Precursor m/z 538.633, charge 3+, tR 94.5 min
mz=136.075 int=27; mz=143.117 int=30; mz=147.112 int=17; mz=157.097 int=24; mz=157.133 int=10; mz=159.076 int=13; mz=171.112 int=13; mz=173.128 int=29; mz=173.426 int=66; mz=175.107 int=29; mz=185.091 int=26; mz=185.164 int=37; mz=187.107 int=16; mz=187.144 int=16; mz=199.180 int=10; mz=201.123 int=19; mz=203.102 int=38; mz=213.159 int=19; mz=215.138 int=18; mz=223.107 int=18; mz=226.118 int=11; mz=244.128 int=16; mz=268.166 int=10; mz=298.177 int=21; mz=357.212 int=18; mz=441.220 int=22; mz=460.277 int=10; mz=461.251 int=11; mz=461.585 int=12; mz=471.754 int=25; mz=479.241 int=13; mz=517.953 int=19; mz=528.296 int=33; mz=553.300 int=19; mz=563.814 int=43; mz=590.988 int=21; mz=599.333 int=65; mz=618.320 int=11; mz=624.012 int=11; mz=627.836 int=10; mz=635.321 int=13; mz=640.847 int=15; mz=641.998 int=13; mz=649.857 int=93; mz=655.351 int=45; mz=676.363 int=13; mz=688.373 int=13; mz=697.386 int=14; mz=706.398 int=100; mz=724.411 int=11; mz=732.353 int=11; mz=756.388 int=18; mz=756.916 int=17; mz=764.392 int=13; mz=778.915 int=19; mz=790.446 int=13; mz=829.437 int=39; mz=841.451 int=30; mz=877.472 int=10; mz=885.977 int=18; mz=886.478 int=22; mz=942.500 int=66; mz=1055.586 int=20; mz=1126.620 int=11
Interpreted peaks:
y3+	441.220
y5+	655.351
y6+	841.451
y7+	942.500
y7++	471.754
y8+	1055.586
y8++	528.296
y9+	1126.620
y9++	563.814
y10++	599.333
y11++	649.857
y12++	706.398
y13++	756.916
b2+	203.102
y11-H2O++	640.847
y12-H2O++	697.386
b2-H2O+	185.091
b3-H2O+	298.177
a2+	175.107
internal TL-CO	187.144
internal TL	215.138
internal TAA-H2O	226.118
internal TAA	244.128
internal LTAA	357.212
Rank 1: TTLTAAITK[+58.0055]TLHER
Estimated confidence: 0.75
Alternative assignments: other (0.25)

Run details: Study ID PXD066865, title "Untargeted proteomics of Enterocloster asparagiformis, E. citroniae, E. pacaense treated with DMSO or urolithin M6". Sample details: material: cell lysate; treatment: vehicle (DMSO); time: 4 h. Protein digestion was performed with trypsin. Mass spectrometer used: Orbitrap Fusion.